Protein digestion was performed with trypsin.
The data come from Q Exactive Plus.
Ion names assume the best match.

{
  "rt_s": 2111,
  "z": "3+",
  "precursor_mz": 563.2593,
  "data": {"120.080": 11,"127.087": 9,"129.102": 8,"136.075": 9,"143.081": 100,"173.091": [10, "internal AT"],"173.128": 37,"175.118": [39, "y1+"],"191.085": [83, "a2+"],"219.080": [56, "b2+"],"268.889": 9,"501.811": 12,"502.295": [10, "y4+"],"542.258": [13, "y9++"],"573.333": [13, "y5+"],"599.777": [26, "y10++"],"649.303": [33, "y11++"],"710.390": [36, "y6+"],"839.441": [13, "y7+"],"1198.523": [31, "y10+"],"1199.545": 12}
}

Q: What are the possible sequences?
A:
* SMATVDDEEHAVLDR, probability 0.99

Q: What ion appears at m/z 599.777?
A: The peak at m/z 599.777 is the ion y10++, which here means the last 10 residues (DDEEHAVLDR), charge 2+.